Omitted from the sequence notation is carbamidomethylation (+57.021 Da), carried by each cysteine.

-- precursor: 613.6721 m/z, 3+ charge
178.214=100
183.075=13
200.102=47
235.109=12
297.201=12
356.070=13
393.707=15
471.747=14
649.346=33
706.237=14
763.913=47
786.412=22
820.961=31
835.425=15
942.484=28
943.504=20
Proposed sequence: AQITQK[GG]IGVHAFQQR
Probability: 90%
Modified residues: a diglycine remnant of ubiquitin on K6
Calculated monoisotopic mass: 1837.9911 Da
Precursor error: +1.8 ppm
Explained intensity: 50%
Bonds covered: 5 of 14
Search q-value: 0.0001
Protein's organism: Homo sapiens
Precursor neutral mass: 1837.994 Da
What each peak is: 649.346 is y5; 786.412 is y6 +H; 393.707 is y6²⁺; 942.484 is y8 +GV; 471.747 is y8²⁺; 763.913 is y12²⁺; 200.102 is b2 +AQ; 183.075 is b2-NH3

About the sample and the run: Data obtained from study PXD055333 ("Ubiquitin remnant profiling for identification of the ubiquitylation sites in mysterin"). The sample was taken from Homo sapiens. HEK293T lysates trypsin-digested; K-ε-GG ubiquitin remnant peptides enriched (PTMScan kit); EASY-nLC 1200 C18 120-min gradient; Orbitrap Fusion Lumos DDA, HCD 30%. Sample conditions: strain: HEK293T; material: cells; genotype: mysterin RING finger and ATPase mutant (H4014N/K2426A/K2775A) overexpression; extract: K-ε-GG ubiquitin remnant peptide enrichment. Enzyme used for proteolysis: trypsin. Acquired on Orbitrap Fusion Lumos with HCD.